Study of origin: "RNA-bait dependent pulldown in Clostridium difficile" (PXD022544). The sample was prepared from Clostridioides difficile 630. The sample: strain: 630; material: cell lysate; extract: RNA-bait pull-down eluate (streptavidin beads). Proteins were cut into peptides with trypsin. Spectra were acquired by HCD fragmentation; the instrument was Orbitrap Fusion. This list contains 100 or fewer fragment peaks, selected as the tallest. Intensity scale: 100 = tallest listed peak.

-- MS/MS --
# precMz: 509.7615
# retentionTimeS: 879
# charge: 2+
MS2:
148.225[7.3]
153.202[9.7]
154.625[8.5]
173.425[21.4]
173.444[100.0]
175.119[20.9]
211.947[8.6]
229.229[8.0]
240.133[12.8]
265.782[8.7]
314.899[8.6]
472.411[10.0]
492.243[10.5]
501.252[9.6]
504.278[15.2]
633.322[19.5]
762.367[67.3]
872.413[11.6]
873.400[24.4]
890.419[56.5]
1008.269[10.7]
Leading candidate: KQEESIER, probability 0.99
PTMs: none | Molecular formula: C41H71N13O17 | Calculated mass: 1017.5091 Da | Precursor mass error: -0.6 ppm | Intensity explained: 53% | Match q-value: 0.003
Assigned peaks: 175.119 y1 | 240.133 b2-NH3 | 501.252 p-NH3^2+ | 504.278 y4 | 633.322 y5 | 762.367 y6 | 872.413 y7-H2O | 873.400 y7-NH3 | 890.419 y7